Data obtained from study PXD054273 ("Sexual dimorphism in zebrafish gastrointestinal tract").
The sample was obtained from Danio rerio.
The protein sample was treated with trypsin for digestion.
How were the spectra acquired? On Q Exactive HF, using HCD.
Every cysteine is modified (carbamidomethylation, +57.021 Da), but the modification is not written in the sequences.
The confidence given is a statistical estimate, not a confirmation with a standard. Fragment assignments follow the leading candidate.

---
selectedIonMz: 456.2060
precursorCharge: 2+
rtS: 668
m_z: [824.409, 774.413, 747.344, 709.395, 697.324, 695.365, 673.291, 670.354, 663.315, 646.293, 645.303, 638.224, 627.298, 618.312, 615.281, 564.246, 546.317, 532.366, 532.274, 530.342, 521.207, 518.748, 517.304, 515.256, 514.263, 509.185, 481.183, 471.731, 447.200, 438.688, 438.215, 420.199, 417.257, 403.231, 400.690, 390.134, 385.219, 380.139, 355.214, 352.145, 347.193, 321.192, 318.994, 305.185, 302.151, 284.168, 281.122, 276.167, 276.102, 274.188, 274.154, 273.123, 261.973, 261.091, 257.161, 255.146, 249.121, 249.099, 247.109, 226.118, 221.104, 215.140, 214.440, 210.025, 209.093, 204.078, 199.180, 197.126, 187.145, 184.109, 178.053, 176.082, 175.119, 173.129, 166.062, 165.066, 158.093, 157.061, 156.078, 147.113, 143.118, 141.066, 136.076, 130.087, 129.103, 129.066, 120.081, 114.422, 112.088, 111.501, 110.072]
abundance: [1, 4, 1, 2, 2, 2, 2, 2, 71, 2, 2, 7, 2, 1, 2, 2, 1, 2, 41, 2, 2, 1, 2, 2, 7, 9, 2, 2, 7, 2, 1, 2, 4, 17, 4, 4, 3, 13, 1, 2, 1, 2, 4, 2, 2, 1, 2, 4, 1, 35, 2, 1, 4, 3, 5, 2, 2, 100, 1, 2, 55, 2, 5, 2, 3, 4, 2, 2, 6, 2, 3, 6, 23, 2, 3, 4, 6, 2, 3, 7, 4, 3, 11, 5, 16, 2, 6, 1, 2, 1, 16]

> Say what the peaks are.
175.119: y1 +R, 274.188: y2 +V, 403.231: y3 +E, 532.274: y4 +E, 663.315: y5 +M, 400.690: y6 2+ +H, 249.099: b2 +(pyro)-QH, 380.139: b3 +M, 509.185: b4 +E, 638.224: b5 +E, 158.093: y1-NH3, 257.161: y2-NH3, 385.219: y3-H2O, 514.263: y4-H2O, 645.303: y5-H2O, 646.293: y5-NH3, 221.104: a2, 352.145: a3, 447.200: precursor-H2O 2+, 261.091: int ME, 390.134: int MEE, 110.072: imm H, 112.088: imm R-NH3

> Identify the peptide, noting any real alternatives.
1) (pyro)-QHMEEVR, probability 0.99

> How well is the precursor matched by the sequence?
Error in ppm: +0.8 (calculated m/z 456.2056).

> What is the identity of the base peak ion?
m/z 249.099 is identified as b2, representing the first 2 residues (QH), charge 1+.